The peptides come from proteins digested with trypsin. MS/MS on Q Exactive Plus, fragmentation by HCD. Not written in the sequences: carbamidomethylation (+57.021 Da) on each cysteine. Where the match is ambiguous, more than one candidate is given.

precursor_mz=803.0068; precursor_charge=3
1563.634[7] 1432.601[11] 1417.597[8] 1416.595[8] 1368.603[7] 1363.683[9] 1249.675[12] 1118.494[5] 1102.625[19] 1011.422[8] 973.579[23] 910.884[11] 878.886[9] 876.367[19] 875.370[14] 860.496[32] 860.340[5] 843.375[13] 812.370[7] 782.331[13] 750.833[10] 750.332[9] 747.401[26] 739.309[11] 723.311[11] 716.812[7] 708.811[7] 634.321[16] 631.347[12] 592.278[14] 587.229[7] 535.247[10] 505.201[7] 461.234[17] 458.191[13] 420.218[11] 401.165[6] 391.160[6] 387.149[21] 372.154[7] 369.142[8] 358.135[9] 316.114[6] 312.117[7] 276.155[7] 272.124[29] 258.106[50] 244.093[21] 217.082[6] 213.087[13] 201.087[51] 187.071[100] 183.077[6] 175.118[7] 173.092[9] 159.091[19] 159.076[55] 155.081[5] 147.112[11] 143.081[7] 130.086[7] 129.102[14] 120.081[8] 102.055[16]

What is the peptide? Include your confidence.
DAAEAEAWMGEQELHM(ox)MGQEK
Posterior probability: 90%
Alternatives: DAAEAEAWMGEQELHMM(ox)GQEK (prob. 5%)
The site of the modification is ambiguous.

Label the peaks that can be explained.
147.112 y1, 276.155 y2, 461.234 y4, 592.278 y5, 739.309 y6, 876.367 y7, 1118.494 y9, 716.812 y12^2, 782.331 y13^2, 875.370 y14^2, 910.884 y15^2, 187.071 b2, 258.106 b3, 387.149 b4, 458.191 b5, 587.229 b6, 129.102 y1-H2O, 130.086 y1-NH3, 812.370 y7-CH4SO, 750.332 y13-CH4SO^2, 843.375 y14-CH4SO^2, 878.886 y15-CH4SO^2, 369.142 b4-H2O, 159.076 a2, 143.081 int. AA, 173.092 int. AE-CO, 183.077 int. AE-H2O, 201.087 int. AE, 272.124 int. AAE, 401.165 int. AEAE, 102.055 imm. E, 159.091 imm. W, 750.833 y13-CH4SO^2 M+1
Probable second peptide in the scan: NENFEIIIVDTSGR/2 at m/z 803.91, with 175.118 y1, 244.093 b2, 358.135 b3, 420.218 y4, 505.201 b4, 535.247 y5, 747.401 y7, 1249.675 y11